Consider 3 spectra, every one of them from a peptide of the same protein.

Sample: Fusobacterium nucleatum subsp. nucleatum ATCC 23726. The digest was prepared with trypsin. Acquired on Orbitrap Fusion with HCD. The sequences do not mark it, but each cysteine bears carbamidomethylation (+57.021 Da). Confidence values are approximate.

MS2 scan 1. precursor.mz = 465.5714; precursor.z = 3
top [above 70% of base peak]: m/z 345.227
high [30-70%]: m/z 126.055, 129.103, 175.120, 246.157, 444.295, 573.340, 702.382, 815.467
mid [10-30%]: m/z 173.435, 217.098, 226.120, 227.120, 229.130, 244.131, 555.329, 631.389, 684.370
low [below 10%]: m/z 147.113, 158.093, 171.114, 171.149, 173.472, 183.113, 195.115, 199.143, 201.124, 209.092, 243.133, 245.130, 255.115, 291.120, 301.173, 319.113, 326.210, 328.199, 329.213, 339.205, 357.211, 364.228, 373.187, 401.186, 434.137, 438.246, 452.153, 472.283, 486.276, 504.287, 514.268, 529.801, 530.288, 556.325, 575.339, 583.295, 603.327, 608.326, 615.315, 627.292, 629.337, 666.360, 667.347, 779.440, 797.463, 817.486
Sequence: [+42.0106]-M[+15.9949]FDKLEEVVAR
Certainty: confident
Peak assignments: y1-NH3 at 158.093 | VA internal at 171.114 | y1 at 175.120 | y2-NH3 at 229.130 | LE internal at 243.133 | DK internal at 244.131 | y2 at 246.157 | b2-H2O at 319.113 | y3-NH3 at 328.199 | y3 at 345.227 | b3-H2O at 434.137 | y4 at 444.295 | b3 at 452.153 | y8^2+ at 472.283 | FDKL internal at 504.287 | y9^2+ at 529.801 | y5-H2O at 555.329 | y5 at 573.340 | y10^2+ at 603.327 | b5-CH4SO at 629.337 | y6-H2O at 684.370 | y6 at 702.382 | y7-H2O at 797.463 | y7 at 815.467

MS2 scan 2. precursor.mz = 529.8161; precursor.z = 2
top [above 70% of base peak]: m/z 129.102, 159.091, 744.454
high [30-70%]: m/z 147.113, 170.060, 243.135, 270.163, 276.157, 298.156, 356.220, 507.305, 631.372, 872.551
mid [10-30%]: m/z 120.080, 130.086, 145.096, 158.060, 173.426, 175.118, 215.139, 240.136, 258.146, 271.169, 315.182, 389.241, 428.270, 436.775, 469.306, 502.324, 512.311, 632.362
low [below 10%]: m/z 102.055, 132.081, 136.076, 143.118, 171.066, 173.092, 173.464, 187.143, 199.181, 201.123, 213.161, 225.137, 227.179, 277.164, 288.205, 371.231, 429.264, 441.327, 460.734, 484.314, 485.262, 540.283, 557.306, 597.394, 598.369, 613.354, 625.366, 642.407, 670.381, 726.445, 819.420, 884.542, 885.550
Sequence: WKIEIIEK
Certainty: confident
Peak assignments: imm(E) at 102.055 | y1-H2O at 129.102 | y1-NH3 at 130.086 | y1 at 147.113 | imm(W) at 159.091 | IE-CO internal at 215.139 | IE internal at 243.135 | y2-H2O at 258.146 | y2 at 276.157 | b2-NH3 at 298.156 | b2 at 315.182 | IEI internal at 356.220 | y3-H2O at 371.231 | y3 at 389.241 | b3 at 428.270 | y7^2+ at 436.775 | IEII internal at 469.306 | y4-H2O at 484.314 | EIIE internal at 485.262 | y4 at 502.324 | b4-NH3 at 540.283 | b4 at 557.306 | y5-H2O at 613.354 | y5 at 631.372 | b5 at 670.381 | y6-H2O at 726.445 | y6 at 744.454 | y7 at 872.551

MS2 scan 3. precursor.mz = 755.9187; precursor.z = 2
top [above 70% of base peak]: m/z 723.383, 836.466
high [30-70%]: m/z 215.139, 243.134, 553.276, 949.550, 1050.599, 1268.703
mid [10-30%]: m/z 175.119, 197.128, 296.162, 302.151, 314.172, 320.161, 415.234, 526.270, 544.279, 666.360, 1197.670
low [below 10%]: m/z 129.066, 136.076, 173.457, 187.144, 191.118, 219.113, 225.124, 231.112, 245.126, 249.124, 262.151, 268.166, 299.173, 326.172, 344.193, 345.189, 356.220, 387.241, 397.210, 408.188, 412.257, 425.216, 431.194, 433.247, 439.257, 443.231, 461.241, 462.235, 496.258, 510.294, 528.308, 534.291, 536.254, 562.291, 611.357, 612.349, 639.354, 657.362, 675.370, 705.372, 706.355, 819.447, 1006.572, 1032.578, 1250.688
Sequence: EIAFTIIGLGAYSR
Certainty: confident
Peak assignments: GA internal at 129.066 | imm(Y) at 136.076 | y1 at 175.119 | AF-CO internal at 191.118 | a2 at 215.139 | AF internal at 219.113 | b2-H2O at 225.124 | FT-H2O internal at 231.112 | b2 at 243.134 | y2-NH3 at 245.126 | FT internal at 249.124 | y2 at 262.151 | b3-H2O at 296.162 | GLGA internal at 299.173 | AFT-H2O internal at 302.151 | b3 at 314.172 | AFT internal at 320.161 | y3-NH3 at 408.188 | y3 at 425.216 | a4 at 433.247 | b4-H2O at 443.231 | b4 at 461.241 | y4 at 496.258 | a5 at 534.291 | y5-NH3 at 536.254 | b5-H2O at 544.279 | y5 at 553.276 | b5 at 562.291 | b6-H2O at 657.362 | y6 at 666.360 | b6 at 675.370 | y7-H2O at 705.372 | y7-NH3 at 706.355 | y7 at 723.383 | y8-NH3 at 819.447 | y8 at 836.466 | y9 at 949.550 | y10-H2O at 1032.578 | y10 at 1050.599 | y11 at 1197.670 | y12-H2O at 1250.688 | y12 at 1268.703

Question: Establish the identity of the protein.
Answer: Peptide chain release factor 1 (prfA, Q8R5W0).

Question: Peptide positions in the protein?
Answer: MFDKLEEVVAR (9-19), WKIEIIEK (151-158), EIAFTIIGLGAYSR (168-181).

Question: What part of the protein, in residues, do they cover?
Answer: The sequence coverage is 33 of 365 residues, equal to 9%.